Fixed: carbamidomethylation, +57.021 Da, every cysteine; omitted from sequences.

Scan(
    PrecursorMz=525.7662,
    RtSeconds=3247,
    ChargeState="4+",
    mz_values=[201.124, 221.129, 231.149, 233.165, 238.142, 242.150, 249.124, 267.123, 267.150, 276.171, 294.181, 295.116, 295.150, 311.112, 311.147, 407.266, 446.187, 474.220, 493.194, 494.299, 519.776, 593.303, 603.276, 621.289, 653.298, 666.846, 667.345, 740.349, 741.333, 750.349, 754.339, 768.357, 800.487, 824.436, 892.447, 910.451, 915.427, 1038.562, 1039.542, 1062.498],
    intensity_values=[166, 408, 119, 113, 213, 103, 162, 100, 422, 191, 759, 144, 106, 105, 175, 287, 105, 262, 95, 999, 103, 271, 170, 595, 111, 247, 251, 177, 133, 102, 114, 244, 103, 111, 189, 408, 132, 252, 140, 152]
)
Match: KSEEFFFFKDDSVSLFK - high, 99%
Modifications: none
Error: +5.0 ppm
Explained intensity: 67%
Protein: Arylphorin (LOC113516268, Q24995)
Precursor neutral mass: 2099.036 Da
Fragment ions: internal-SL = 201.12; y2-H2O = 276.17; y2 = 294.18; b5^2 = 311.15; y3 = 407.27; internal-KDDS = 446.19; b4 = 474.22; internal-SEEF = 493.19; y4 = 494.30; y9^2 = 519.78; y10^2 = 593.30; b5-H2O = 603.28; b5 = 621.29; y11^2 = 666.85; y11^2+i = 667.35; b6-H2O = 750.35; b12^2 = 754.34; b6 = 768.36; y8-H2O = 892.45; y8 = 910.45; b7 = 915.43; b8 = 1062.50

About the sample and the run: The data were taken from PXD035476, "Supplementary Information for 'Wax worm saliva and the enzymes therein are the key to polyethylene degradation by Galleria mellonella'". The sample material stems from Galleria mellonella. Conditions of this sample: material: saliva; time: larva; medium: beeswax. Enzyme: trypsin. MS used: Q Exactive HF.